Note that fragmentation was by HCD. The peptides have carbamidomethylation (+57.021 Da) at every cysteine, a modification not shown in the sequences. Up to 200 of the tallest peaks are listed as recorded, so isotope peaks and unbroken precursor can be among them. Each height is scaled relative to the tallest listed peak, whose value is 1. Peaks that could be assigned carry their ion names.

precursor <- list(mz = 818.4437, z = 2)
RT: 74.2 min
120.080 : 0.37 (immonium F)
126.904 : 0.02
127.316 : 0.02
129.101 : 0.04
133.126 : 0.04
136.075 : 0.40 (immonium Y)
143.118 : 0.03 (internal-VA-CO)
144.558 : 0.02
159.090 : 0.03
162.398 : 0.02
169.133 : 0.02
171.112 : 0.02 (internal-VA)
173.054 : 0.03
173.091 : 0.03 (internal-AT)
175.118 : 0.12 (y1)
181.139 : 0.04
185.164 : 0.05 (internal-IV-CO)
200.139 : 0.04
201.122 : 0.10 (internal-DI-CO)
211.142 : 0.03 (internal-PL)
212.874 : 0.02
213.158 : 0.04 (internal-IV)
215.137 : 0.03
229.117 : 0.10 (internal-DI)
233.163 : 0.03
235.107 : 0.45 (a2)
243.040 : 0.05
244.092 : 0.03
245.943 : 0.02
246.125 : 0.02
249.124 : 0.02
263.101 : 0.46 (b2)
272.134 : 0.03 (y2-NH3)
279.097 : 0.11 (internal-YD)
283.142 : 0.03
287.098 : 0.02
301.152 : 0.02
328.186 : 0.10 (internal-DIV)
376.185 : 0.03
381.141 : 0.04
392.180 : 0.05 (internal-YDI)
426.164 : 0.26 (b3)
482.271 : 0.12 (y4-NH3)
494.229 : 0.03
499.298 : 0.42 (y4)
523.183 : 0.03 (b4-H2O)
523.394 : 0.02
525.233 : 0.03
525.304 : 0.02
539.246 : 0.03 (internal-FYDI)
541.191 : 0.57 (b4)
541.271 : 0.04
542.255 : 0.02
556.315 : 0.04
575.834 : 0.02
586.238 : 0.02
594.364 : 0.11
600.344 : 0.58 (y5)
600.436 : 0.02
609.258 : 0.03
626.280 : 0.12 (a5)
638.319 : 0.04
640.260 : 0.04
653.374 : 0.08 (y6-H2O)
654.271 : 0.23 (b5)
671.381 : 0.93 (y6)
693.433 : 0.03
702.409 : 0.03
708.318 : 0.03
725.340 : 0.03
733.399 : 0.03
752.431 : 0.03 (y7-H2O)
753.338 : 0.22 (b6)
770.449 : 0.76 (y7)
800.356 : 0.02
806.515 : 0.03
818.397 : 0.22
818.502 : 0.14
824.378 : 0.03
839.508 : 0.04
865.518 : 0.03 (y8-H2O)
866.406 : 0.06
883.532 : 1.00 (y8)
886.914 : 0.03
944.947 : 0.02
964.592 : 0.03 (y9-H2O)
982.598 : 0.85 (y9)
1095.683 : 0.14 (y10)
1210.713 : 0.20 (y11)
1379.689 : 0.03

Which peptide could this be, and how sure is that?
DFYDIVLVATPLNR - high

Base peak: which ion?
m/z 883.532 is labelled y8, which refers to the last 8 residues (LVATPLNR), charge 1+.

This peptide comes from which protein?
Prenylcysteine oxidase 1 (PCYOX1, Q9UHG3), residues 306 to 319.

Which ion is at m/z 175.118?
At m/z 175.118: y1, corresponding to the last residue (R), charge 1+.

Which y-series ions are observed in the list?
y1, y4, y5, y6, y7, y8, y9, y10 and y11.